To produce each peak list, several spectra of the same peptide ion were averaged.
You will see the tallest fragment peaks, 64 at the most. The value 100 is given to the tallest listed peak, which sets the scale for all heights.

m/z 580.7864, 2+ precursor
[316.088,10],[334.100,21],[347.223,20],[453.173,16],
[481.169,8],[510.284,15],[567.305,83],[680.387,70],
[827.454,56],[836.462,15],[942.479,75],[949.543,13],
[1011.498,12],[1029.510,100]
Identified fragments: {"y3": 347.223, "y4": 510.284, "y5": 567.305, "y6": 680.387, "y7": 827.454, "y8": 942.479, "y9": 1029.510, "b3": 334.100, "b4": 481.169, "y9-H2O": 1011.498, "b3-H2O": 316.088, "a4": 453.173}
Peptide: MSDFLGYSLK
Chance of being right: 99%
Mods: none
Elemental formula: C53H81N11O16S
Monoisotopic mass: 1159.5583 Da
Intensity explained: 95%
Order not fixed by the main ion series: S8-K10

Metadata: The analysed material came from Zea mays. How were the ions fragmented? By CID.